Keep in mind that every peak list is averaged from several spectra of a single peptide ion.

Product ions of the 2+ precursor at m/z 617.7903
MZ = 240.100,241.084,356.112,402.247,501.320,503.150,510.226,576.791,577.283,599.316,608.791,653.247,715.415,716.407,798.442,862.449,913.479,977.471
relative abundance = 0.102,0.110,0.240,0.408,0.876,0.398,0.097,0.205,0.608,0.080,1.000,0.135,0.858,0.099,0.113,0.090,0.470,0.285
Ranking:
1. QEDM[+15.9949]VDVNLR (confidence 99%)
Molecular formula: C49H83N15O20S
Theoretical neutral mass: 1233.5660 Da
Backbone bonds with an ion: 5 of 9
Order not shown by the fragments: Q1-E2, V5-D6, N8-R10
Annotation: 240.10 [b2-H2O]; 241.08 [b2-NH3]; 356.11 [b3-NH3]; 402.25 [y3]; 501.32 [y4]; 503.15 [b4-NH3]; 599.32 [y5-NH3]; 608.79 [p-H2O++]; 715.42 [y6]; 716.41 [y6 isotope]; 798.44 [y7-CH4SO]; 862.45 [y7]; 913.48 [y8-CH4SO]; 977.47 [y8]

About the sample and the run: Organism of origin: Zea mays. How were the ions fragmented? By CID.